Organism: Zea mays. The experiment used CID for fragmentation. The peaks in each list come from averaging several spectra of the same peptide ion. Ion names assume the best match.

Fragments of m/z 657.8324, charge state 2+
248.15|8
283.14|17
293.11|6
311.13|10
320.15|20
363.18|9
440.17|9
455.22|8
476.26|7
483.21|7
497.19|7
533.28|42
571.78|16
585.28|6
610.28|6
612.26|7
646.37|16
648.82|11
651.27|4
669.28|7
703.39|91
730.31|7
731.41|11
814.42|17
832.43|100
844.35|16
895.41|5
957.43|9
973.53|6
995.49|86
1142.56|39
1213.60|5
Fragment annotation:
- 248.15: y2+
- 363.18: y3+
- 476.26: y4+
- 533.28: y5+
- 646.37: y6+
- 703.39: y7+
- 832.43: y8+
- 995.49: y9+
- 1142.56: y10+
- 571.78: y10++
- 1213.60: y11+
- 320.15: b3+
- 483.21: b4+
- 612.26: b5+
- 669.28: b6+
- 814.42: y8-H2O+
- 651.27: b6-H2O+
- 455.22: a4+
- 648.82: p-H2O++
- 283.14: int FY-CO
- 293.11: int YE
- 311.13: int FY
- 440.17: int FYE
- 497.19: int FYEG
Sequences that fit:
1) TAFYEGIGLDTK: firm, 99%
Modifications: none
Formula: C60H91N13O20
Calculated mass: 1313.6503 Da
Matched intensity: 89%
Backbone bonds with an ion: 10 of 11